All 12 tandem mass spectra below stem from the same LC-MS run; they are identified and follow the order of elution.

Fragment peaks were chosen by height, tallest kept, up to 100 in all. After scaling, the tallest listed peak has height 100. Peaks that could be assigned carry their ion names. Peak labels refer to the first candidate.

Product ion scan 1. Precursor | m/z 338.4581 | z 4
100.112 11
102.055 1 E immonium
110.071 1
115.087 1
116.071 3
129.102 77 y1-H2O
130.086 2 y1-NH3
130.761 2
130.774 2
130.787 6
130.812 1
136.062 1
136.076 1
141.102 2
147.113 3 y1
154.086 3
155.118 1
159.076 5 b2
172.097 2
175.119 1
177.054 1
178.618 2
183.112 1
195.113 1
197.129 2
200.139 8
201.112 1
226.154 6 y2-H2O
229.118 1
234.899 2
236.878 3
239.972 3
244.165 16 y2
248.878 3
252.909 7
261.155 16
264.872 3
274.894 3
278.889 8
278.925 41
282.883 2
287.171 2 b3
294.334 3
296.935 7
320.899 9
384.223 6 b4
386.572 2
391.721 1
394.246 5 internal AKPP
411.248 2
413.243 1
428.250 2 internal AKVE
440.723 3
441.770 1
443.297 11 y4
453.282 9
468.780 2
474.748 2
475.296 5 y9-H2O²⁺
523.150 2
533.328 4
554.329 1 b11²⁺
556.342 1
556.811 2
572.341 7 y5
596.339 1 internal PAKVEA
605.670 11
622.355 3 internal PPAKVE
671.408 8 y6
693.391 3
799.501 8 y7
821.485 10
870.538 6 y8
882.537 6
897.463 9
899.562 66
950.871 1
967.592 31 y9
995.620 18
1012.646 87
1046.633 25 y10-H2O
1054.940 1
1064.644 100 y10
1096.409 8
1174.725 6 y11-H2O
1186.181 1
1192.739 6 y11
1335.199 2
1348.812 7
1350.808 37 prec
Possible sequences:
- SAKPPAKVEAKPK, 99%
Formula: C61H107N17O17
From protein: Non-histone chromosomal protein HMG-14 (HMGN1, P05114)
Order not fixed by the main ion series: S1-A2, A10-K11

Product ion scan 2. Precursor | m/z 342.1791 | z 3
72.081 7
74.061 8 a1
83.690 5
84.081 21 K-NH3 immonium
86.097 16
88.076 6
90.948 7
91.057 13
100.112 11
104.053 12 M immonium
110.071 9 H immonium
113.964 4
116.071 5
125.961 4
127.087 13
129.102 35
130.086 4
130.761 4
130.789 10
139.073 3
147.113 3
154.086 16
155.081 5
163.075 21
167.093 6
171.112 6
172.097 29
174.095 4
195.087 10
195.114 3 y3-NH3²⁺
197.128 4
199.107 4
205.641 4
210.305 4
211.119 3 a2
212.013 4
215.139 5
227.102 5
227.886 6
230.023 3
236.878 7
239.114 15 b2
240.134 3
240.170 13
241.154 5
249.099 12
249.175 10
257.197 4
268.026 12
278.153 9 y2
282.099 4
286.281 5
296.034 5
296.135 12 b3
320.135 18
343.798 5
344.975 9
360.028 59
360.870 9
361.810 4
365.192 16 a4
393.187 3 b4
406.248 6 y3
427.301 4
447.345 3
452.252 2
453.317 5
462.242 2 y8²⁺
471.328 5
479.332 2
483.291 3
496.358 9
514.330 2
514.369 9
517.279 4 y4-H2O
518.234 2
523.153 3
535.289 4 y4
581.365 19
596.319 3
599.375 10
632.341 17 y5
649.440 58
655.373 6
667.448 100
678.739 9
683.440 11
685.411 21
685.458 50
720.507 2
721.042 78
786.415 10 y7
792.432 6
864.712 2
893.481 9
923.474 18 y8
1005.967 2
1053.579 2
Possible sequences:
- THGPPEKKM, 90%
Formula: C44H73N13O13S
From protein: Very long-chain specific acyl-CoA dehydrogenase, mitochondrial (ACADVL, P49748)
Order not fixed by the main ion series: K8-M9

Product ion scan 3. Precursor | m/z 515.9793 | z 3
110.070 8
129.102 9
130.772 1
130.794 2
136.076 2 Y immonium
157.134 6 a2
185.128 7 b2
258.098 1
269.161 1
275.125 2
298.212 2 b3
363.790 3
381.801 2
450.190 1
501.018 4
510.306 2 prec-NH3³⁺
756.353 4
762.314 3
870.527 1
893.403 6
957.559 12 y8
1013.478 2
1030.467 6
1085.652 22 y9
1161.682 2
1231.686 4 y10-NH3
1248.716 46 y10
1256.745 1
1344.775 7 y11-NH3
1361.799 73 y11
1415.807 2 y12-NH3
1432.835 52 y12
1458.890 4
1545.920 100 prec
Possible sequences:
- LALYKGKKERPRS, 90%
Formula: C69H120N22O18
From protein: Small ribosomal subunit protein uS12 (RPS23, P62266)
Order not fixed by the main ion series: G6-S13

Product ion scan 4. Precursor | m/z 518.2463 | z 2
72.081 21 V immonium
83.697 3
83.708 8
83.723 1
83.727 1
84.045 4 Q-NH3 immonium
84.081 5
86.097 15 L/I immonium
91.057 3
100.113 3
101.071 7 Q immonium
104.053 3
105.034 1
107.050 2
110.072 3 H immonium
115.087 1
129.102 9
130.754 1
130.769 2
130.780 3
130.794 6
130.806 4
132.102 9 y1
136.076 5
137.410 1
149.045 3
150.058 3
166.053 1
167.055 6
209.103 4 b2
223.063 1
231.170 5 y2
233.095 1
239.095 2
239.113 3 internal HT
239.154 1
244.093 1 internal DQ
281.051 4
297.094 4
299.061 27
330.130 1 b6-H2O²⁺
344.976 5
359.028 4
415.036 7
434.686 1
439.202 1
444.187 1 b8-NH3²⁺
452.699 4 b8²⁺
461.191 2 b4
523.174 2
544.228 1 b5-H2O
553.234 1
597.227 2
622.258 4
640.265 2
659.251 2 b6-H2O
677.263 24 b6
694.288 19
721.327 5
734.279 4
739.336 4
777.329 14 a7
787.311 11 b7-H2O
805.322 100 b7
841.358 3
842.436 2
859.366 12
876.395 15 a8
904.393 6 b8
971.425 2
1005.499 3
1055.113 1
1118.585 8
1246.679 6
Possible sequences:
- AHDHTDQVI, 99%
Formula: C43H66N14O16
From protein: Cytochrome P450 4B1 (CYP4B1, P13584)
Order not fixed by the main ion series: A1-H2, D3-H4, T5-D6

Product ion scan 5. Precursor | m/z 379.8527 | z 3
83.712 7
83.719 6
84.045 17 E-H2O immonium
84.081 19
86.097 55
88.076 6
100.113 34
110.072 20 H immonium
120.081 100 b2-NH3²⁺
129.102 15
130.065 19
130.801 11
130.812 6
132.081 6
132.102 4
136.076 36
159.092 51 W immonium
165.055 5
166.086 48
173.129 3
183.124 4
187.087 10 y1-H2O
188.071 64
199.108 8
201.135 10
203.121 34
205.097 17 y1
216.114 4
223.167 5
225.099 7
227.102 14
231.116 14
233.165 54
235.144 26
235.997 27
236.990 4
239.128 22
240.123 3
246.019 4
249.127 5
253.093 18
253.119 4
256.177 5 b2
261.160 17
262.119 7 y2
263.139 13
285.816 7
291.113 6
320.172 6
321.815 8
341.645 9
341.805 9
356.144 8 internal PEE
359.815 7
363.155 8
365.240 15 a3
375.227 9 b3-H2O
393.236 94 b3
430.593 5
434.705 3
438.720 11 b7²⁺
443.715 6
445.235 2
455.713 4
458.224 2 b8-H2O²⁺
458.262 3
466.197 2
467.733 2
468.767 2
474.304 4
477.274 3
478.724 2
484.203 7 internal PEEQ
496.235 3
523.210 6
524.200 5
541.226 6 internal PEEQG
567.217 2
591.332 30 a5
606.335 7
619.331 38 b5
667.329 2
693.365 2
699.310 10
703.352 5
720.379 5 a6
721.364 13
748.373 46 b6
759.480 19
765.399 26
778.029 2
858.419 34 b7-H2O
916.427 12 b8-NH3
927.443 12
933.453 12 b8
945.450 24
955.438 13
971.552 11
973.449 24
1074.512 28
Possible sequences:
- RVHPEEQGW, 99%
Formula: C50H72N16O15
From protein: Melanophilin (MLPH, Q9BV36)
Order not fixed by the main ion series: R1-V2, P4-E5

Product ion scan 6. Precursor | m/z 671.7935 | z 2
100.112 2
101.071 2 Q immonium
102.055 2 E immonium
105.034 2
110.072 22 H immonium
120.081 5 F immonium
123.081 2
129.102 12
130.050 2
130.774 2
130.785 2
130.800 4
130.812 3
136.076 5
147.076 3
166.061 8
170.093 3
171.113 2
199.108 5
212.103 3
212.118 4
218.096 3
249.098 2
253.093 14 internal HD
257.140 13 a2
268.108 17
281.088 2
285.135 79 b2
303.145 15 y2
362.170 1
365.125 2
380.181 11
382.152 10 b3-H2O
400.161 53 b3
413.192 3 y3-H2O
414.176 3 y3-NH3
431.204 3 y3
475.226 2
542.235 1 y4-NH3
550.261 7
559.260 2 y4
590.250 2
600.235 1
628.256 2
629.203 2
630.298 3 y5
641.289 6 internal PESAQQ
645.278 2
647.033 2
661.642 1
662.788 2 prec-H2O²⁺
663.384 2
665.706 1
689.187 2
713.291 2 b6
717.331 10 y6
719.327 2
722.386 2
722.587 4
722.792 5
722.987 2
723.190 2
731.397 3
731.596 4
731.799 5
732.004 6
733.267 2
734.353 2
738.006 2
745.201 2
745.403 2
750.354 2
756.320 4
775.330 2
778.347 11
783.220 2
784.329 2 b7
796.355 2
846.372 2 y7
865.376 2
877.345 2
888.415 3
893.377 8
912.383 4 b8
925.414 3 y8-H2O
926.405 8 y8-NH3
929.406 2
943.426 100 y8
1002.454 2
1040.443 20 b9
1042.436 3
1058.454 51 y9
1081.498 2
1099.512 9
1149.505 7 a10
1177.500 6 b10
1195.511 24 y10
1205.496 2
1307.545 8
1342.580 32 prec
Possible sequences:
- FHDPESAQQHF, 99%
Formula: C60H79N17O19
From protein: E3 SUMO-protein ligase ZNF451 (ZNF451, Q9Y4E5)
Order not fixed by the main ion series: none

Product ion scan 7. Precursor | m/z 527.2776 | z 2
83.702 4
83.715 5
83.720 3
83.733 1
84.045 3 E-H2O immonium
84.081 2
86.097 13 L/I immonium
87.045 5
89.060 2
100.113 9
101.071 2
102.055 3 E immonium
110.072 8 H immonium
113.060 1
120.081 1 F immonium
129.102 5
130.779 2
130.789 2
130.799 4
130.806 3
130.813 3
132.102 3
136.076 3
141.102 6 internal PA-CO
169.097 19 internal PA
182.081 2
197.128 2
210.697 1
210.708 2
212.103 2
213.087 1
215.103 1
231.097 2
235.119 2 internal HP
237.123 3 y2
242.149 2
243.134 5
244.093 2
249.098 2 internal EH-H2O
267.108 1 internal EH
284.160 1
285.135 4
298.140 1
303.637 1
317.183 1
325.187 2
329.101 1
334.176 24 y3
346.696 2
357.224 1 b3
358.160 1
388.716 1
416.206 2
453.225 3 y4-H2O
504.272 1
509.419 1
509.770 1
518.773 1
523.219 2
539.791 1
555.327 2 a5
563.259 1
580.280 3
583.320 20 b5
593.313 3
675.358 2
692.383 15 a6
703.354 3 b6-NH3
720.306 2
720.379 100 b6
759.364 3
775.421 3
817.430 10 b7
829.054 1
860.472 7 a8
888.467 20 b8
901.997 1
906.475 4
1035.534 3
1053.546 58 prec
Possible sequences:
- RSLPEHPAF, 98%
Formula: C48H72N14O13
Order not fixed by the main ion series: R1-L3, P4-E5

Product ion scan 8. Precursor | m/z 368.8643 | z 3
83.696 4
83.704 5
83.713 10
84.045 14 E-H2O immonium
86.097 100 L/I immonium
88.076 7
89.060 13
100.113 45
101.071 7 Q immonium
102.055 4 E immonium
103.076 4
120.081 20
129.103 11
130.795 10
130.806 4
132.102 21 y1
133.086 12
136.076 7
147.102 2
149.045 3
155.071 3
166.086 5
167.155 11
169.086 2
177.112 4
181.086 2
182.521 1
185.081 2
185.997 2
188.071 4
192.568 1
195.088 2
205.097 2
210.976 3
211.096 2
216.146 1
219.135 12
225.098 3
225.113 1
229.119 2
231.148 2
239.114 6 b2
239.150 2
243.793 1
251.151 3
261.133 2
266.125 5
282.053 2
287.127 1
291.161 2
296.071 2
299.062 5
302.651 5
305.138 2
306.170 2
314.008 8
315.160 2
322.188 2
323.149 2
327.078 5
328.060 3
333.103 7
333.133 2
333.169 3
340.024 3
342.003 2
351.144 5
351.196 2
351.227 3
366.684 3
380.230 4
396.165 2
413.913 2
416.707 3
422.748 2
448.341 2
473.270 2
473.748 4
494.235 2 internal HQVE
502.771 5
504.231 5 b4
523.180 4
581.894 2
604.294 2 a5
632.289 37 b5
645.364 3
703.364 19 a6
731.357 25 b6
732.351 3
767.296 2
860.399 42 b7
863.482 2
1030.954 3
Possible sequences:
- THQHQVELI, 99%
Formula: C48H77N15O15
From protein: E3 ubiquitin-protein ligase BRE1A (RNF20, Q5VTR2)
Order not fixed by the main ion series: T1-H2, Q3-H4

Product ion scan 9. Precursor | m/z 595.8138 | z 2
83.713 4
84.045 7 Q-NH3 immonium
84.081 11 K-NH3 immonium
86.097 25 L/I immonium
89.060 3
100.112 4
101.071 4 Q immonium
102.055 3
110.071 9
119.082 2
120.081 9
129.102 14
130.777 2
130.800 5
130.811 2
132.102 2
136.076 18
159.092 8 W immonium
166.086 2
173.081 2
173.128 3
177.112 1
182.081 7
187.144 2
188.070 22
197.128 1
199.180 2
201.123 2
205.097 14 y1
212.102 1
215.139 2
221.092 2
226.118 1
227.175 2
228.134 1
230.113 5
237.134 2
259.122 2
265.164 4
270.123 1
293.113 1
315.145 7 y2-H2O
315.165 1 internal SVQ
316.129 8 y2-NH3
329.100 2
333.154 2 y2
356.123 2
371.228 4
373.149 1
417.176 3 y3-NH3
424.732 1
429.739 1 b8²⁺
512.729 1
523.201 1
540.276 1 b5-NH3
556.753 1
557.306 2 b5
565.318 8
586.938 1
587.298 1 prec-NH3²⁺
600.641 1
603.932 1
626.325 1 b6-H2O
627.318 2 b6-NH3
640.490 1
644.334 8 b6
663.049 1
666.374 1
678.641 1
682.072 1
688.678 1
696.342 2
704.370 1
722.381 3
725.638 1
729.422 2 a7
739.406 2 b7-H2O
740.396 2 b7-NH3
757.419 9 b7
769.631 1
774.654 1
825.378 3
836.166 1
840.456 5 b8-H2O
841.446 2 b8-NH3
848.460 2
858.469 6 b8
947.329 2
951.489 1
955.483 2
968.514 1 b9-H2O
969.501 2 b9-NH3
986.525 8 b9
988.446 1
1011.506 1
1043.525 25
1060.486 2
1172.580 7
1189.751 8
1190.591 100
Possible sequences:
- KSVQNSITQW, 99%
Formula: C52H83N15O17
From protein: Ubiquitin-conjugating enzyme E2 W (UBE2W, Q96B02)
Order not fixed by the main ion series: K1-N5

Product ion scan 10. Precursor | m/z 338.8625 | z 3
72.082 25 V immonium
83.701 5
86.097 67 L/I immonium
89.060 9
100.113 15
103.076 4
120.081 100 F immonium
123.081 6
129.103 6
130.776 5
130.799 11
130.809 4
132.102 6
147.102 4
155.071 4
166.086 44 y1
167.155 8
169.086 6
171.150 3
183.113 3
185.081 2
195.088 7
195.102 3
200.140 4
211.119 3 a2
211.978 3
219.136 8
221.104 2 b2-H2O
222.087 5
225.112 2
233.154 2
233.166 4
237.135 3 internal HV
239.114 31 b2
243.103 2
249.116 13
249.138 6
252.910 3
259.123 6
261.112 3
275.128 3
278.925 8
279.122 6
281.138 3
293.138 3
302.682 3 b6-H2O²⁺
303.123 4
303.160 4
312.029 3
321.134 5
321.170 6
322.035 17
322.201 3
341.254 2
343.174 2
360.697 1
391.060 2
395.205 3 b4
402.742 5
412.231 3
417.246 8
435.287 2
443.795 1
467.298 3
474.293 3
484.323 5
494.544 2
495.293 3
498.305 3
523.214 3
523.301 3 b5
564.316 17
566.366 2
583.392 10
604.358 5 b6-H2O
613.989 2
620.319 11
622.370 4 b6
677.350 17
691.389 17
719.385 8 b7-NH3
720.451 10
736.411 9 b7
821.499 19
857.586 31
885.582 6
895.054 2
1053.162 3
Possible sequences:
- THVGKVNIF, 99%
Formula: C47H75N13O12
From protein: Superkiller complex protein 8 (SKIC8, Q9GZS3)
Order not fixed by the main ion series: T1-H2, V3-G4

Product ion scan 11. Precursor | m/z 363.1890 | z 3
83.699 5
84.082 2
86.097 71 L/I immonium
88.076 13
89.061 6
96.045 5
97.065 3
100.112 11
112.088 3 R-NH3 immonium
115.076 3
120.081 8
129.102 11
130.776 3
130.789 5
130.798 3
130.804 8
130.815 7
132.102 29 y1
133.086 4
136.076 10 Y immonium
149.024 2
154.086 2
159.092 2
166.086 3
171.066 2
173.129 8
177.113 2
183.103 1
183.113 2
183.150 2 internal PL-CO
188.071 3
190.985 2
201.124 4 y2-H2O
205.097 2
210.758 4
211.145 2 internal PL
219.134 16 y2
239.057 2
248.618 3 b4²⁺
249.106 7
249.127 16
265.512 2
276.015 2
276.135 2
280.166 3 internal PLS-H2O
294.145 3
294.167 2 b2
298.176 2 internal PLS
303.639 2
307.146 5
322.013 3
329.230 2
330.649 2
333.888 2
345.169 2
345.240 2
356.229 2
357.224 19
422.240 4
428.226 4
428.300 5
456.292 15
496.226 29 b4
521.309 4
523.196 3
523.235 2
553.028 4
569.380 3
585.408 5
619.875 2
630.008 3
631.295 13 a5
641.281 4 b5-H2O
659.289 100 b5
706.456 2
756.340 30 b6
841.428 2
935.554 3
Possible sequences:
- RHSDYPLSL, 99%
Formula: C48H74N14O15
From protein: GDP-fucose protein O-fucosyltransferase 4 (FUT11, Q495W5)
Order not fixed by the main ion series: R1-H2, S3-D4

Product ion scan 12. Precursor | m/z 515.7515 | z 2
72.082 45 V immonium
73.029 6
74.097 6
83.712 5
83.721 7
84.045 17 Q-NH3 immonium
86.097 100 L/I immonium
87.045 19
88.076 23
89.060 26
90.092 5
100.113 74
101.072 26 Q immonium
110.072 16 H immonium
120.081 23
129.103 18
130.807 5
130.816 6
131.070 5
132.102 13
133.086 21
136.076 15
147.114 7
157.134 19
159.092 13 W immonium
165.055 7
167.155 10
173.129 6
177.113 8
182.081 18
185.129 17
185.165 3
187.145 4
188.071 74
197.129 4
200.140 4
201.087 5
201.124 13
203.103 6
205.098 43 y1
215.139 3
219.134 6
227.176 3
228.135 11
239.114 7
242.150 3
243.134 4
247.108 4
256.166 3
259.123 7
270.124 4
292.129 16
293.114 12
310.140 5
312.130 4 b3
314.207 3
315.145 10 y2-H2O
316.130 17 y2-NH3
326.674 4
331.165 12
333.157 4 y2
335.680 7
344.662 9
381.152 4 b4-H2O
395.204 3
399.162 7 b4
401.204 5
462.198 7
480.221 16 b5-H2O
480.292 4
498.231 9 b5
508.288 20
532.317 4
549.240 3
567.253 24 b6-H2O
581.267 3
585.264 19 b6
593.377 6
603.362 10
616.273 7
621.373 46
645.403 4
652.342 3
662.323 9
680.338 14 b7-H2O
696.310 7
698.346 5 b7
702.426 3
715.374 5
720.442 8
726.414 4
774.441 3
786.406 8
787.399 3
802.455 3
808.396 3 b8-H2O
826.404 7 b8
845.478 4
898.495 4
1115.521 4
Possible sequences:
- SSHSVSIQW, 99%
Formula: C45H67N13O15
From protein: Receptor-type tyrosine-protein phosphatase beta (PTPRB, P23467)
Order not fixed by the main ion series: S1-H3

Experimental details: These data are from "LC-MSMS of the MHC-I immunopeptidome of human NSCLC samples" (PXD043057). The sample comes from Homo sapiens. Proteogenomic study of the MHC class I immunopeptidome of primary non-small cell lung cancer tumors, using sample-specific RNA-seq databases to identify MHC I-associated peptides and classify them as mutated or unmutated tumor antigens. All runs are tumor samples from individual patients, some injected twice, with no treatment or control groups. Conditions of this sample: material: lung tumor tissue; clinical group: non-small cell lung carcinoma; extract: MHC class I immunoprecipitation (W6/32), eluted peptides. Was there a digestion step? No, the peptides were measured without protease treatment. Instrument of acquisition: orbitrap.